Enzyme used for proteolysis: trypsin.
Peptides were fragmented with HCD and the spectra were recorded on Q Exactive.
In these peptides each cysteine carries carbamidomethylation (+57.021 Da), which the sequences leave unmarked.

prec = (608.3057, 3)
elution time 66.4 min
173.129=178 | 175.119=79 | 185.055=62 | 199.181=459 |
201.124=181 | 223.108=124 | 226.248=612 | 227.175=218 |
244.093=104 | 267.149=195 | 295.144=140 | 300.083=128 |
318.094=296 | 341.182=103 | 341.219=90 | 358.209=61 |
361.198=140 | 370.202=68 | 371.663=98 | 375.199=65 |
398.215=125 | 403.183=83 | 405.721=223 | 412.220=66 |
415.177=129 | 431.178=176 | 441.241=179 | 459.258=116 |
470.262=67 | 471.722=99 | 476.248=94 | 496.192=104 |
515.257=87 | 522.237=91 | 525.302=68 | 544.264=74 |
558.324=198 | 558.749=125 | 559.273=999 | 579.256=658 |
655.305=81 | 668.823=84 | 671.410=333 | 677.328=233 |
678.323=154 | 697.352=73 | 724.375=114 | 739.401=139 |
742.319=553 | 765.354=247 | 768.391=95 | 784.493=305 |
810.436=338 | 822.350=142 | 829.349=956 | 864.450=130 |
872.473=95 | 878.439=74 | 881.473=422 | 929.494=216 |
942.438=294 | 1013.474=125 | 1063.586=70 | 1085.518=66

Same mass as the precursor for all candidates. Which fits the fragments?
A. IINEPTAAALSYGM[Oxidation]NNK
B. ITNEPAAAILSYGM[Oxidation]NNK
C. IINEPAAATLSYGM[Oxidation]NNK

Answer: A, IINEPTAAALSYGM[Oxidation]NNK.

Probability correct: 99%
Explained peaks: LS-CO internal 173.129, a2 199.181, LS internal 201.124, b2 227.175, NE internal 244.093, PTAA internal 341.182, b3 341.219, y6^2 371.663, y3 375.199, PTAAA internal 412.220, y7^2 415.177, b4 470.262, y8^2 471.722, y5-CH4SO 515.257, y4 522.237, PTAAAL internal 525.302, y5 579.256, y13^2 677.328, y6-CH4SO 678.323, b7 739.401, y6 742.319, y7-CH4SO 765.354, b8 810.436, y7 829.349, b9-NH3 864.450, y8-CH4SO 878.439, b9 881.473, y8 942.438, y9 1013.474, b11-H2O 1063.586